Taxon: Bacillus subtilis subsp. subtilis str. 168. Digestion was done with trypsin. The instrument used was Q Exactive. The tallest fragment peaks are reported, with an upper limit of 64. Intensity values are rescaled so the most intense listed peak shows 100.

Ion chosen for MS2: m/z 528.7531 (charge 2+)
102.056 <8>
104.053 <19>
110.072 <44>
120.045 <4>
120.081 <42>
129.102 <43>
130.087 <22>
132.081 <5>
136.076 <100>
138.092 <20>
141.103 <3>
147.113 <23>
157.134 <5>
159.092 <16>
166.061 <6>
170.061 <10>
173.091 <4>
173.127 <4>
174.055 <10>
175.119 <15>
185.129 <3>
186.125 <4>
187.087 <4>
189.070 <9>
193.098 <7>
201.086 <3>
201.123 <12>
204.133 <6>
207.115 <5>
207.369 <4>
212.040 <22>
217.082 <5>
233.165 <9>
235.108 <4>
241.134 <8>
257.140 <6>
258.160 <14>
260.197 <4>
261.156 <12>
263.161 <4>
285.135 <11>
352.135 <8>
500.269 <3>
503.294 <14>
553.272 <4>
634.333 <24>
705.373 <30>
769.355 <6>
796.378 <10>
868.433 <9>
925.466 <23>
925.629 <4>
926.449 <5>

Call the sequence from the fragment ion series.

The neutral mass is 1055.492 Da for the 2+ precursor at m/z 528.7531.

The y ladder begins at 19.018 (water plus a proton) and is read from the C-terminus:
y1 175.119: +156.101 = R
y 503.294: +328.175 = residues not identified by this step
y 634.333: +131.039 = M
y 705.373: +71.040 = A
y 868.433: +163.060 = Y
y 925.466: +57.033 = G
Step from the last y ion to MH+: 131.03 = M

Starting from a proton (1.007), the b series reads from the N-terminus:
b2 189.070: +188.063 = tentatively G + M, or S + T, order unknown
b3 352.135: +163.065 = Y

Together the steps give MGYAM[328.175]R, with each open stretch written as its mass.

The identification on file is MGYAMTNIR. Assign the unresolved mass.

328.175 = TNI (calculated 328.175)
Its calculated mass is 1055.489 Da, and the precursor gives 1055.492.

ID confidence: 99%
Fragment annotation:
  136.076 Y immonium
  705.373 y6
  634.333 y5
  925.466 y8
  104.053 M immonium
  175.119 y1
  503.294 y4
  189.070 b2
  868.433 y7
  352.135 b3